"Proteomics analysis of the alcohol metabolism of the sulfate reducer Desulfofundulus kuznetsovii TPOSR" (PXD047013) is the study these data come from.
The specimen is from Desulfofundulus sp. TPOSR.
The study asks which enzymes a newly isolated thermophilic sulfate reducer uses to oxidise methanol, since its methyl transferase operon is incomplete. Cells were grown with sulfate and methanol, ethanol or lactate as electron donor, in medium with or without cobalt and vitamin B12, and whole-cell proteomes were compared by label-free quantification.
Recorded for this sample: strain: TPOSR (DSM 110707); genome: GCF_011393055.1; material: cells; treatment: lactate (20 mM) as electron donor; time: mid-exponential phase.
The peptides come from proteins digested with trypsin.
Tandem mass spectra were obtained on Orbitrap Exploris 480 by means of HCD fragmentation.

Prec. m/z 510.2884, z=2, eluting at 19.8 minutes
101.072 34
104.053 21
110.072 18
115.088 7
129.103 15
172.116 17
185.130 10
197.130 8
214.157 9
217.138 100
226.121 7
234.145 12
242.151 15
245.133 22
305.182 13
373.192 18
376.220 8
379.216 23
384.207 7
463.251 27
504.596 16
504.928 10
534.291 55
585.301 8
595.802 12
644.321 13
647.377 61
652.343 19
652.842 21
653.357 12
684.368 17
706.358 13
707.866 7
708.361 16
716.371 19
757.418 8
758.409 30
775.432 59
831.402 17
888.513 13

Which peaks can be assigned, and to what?
234.145 y2; 305.182 y3; 376.220 y4; 463.251 y5; 534.291 y6; 647.377 y7; 775.432 y8; 888.513 y9; 245.133 b2; 373.192 b3; 129.103 y1-H2O; 757.418 y8-H2O; 758.409 y8-NH3; 379.216 y8-H2O 2+; 217.138 a2; 185.130 int(IA); 214.157 int(LQ-CO); 242.151 int(LQ); 101.072 immonium Q; 104.053 immonium M

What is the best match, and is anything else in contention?
MLQIASAASK, 90%

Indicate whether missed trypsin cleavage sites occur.
No missed sites.